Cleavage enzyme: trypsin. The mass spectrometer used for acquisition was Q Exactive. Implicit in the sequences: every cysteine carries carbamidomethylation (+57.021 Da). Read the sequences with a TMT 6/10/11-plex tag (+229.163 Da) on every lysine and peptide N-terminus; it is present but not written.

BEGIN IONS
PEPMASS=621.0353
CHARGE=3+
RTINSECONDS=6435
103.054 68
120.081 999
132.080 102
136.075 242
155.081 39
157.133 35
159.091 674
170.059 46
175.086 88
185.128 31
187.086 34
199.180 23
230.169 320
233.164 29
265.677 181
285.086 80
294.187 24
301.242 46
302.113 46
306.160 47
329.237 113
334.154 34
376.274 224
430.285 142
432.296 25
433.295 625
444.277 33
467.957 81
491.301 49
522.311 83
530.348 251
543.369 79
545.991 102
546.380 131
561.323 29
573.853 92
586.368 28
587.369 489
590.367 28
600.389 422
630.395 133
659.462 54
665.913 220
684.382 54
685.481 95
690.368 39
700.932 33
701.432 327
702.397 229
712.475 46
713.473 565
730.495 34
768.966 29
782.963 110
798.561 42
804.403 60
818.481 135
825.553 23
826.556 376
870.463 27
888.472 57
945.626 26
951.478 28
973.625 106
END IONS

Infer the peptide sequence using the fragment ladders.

A neutral mass of 1860.084 Da follows from the precursor at m/z 621.0353 with charge 3+.

Reading from the C-terminal end, the y series starts at water plus a proton (19.018):
y1 376.274: +357.256 = K(+229.16)
y2 433.295: +57.021 = G
y3 530.348: +97.053 = P
y4 587.369: +57.021 = G
y5 702.397: +115.028 = D
y6 888.472: +186.075 = W
The last y ion falls 972.62 short of MH+, which corresponds to a gap, not read here

With a proton (1.007) as the starting point, the b ladder from the N-terminus reads:
b1 329.237: +328.230 = V with the terminal +229.16
b2 430.285: +101.048 = T
b3 543.369: +113.084 = L/I
b4 600.389: +57.020 = G
b5 713.473: +113.084 = L/I
b6 826.556: +113.083 = L/I
b7 973.625: +147.069 = F

We match the spectrum to VTIGLLFWDGPGK, calculated mass 1860.092 Da. Caveat: nothing in these steps tells L from I.

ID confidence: confident, 99%
Peak labels:
120.081,imm. F
159.091,imm. W
433.295,y2
713.473,b5
587.369,y4
600.389,b4
826.556,b6
230.169,cleaved tag
530.348,y3
702.397,y5
376.274,y1
265.677,y3(2+)
430.285,b2
329.237,b1
973.625,b7
685.481,a5
543.369,b3
888.472,y6
684.382,y5-H2O
306.160,internal FW-CO
302.113,internal WD
301.242,a1
798.561,a6
155.081,internal GP
334.154,internal FW
870.463,y6-H2O
945.626,a7
294.187,y4(2+)